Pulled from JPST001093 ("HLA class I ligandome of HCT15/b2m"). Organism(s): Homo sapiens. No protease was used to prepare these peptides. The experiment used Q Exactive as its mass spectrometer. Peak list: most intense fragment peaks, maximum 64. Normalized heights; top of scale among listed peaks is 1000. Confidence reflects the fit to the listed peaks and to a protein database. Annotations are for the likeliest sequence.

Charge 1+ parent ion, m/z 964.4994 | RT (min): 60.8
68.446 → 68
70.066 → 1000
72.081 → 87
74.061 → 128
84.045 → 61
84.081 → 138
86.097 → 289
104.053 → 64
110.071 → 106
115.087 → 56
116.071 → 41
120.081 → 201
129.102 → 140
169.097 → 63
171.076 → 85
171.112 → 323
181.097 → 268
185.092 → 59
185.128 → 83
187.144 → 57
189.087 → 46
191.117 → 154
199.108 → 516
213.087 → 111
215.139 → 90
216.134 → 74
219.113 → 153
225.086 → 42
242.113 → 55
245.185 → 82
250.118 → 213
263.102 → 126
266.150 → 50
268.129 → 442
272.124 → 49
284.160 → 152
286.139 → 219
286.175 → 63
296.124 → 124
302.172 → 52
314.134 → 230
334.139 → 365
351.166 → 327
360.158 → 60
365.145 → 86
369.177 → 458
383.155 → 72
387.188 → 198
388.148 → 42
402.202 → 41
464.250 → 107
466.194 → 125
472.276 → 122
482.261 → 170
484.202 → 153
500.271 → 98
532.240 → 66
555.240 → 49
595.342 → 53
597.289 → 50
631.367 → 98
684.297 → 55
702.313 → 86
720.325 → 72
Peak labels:
- immonium P, 70.066
- internal PTS-H2O, 268.129
- b3+, 334.139
- immonium L/I, 86.097
- internal DPT, 314.134
- internal PTS, 286.139
- immonium F, 120.081
- internal PTST, 387.188
- a2+, 191.117
- b2+, 219.113
- internal STL-H2O, 284.160
- immonium T, 74.061
- internal DPT-H2O, 296.124
- y6+, 631.367
- internal PTSTL, 500.271
- b7-H2O+, 702.313
- y2+, 245.185
- b7+, 720.325
- b5+, 532.240
- internal FDP, 360.158
- internal STL, 302.172
Potential peptides:
1) AFDPTSTLL - 99%
Formula: C44H69N9O15
Theoretical neutral mass: 963.4913 Da
Mass error: +0.8 ppm
Matched intensity: 46%
Backbone bonds with an ion: 4 of 8
Protein's organism: Homo sapiens
Measured neutral mass: 963.492 Da